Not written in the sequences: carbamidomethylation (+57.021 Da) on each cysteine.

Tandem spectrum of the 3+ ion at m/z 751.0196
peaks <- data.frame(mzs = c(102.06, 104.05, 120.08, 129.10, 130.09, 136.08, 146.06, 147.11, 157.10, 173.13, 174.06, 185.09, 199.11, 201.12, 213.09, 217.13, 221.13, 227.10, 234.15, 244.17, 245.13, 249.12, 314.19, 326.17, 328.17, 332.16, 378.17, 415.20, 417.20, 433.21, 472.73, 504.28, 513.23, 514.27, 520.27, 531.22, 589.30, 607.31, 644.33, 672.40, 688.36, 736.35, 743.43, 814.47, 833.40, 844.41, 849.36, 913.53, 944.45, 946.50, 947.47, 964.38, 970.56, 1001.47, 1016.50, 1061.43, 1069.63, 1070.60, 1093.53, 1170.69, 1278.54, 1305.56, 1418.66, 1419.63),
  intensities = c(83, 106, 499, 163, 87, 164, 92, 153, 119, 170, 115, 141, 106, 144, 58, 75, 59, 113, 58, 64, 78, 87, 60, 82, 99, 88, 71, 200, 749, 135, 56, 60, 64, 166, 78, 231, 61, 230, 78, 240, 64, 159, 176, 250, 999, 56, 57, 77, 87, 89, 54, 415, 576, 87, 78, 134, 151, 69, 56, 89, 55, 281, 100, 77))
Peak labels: y1 +K 147.11 | y2 +S 234.15 | y5 +AQS 520.27 | y6 +S 607.31 | y7 +E 736.35 | y8 +P 833.40 | y8^2+ 417.20 | y9 +L 946.50 | y12^2+ +PPF 644.33 | y15^2+ +ERD 844.41 | b1 +[Acetyl]-M 174.06 | b6 849.36 | b7 +D 964.38 | b8 +P 1061.43 | b8^2+ 531.22 | b10 +PF 1305.56 | b11 +L 1418.66 | y1-H2O 129.10 | y1-NH3 130.09 | y6-H2O 589.30 | a1 146.06 | int DP-CO 185.09 | int PE-CO 199.11 | int DP 213.09 | int PF-CO 217.13 | int PE 227.10 | int PF 245.13 | int PESAQ 513.23 | immonium E 102.06 | immonium M 104.05 | immonium F 120.08
Rank 1: [Acetyl]-MDFQERDPPFLPESAQSSK (0.99)
Modifications: acetylation on the N-terminus | Elemental formula: C98H147N25O34S | Precursor mass error: +4.7 ppm | Matched intensity: 59% | Backbone bonds with an ion: 12 of 18 | Organism: Homo sapiens | Precursor neutral mass: 2250.037 Da

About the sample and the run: The material is from Homo sapiens. The sample: material: colorectal tissue, microdissected cells (FFPE); clinical group: adenoma. Protein digestion was performed with trypsin. Peptide fragmentation: HCD.